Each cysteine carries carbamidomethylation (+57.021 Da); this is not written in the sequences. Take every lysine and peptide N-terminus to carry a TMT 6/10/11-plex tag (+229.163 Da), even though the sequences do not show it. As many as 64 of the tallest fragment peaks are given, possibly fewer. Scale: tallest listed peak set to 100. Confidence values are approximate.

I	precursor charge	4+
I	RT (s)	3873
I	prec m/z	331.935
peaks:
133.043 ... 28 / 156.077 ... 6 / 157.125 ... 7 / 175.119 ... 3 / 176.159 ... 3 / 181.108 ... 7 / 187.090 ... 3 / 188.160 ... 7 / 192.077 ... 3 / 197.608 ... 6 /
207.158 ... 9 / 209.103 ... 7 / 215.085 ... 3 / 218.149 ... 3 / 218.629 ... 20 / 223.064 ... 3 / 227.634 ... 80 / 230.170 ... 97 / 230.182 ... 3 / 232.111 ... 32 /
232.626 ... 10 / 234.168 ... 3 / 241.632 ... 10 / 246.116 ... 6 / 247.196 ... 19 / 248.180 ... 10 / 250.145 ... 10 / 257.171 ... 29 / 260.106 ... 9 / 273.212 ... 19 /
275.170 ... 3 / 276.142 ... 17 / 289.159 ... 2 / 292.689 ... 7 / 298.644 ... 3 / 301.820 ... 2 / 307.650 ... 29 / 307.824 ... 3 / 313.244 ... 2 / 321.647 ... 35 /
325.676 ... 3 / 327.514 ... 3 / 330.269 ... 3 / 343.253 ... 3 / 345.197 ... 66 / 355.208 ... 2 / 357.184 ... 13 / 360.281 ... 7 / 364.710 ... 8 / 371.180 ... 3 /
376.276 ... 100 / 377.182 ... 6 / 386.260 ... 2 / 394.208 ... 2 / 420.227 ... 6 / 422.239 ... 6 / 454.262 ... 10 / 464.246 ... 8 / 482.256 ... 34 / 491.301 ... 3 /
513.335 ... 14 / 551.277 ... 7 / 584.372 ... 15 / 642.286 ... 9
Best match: DHCVAHK [0.99]
Mods: only the fixed ones | Monoisotopic mass: 1323.7123 Da | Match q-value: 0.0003 | Precursor neutral mass: 1323.711 Da | Order taken from the database: none
Fragment assignments: 376.276 (y1), 230.170 (intact tag), 345.197 (b1), 321.647 (b3(2+)), 482.256 (b2), 232.111 (internal-CV-CO), 257.171 (y2(2+)), 133.043 (imm C(cam)), 584.372 (y3), 513.335 (y2), 241.632 (b2(2+)), 232.626 (b2-H2O(2+)), 454.262 (a2), 642.286 (b3), 260.106 (internal-CV), 464.246 (b2-H2O), 181.108 (internal-AH-CO), 209.103 (internal-AH), 292.689 (y3(2+)), 422.239 (y5(2+)), 371.180 (b4(2+)), 327.514 (y6(3+))

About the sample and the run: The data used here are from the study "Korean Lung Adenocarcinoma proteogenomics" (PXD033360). Organism: Homo sapiens. Sample details: material: lung tissue; clinical group: never-smoker lung adenocarcinoma without EGFR or ALK alteration; extract: tryptic peptides, high-pH reversed-phase fraction, global proteome; fraction: 8. The protease used was trypsin. MS instrument: Q Exactive | fragmentation: HCD.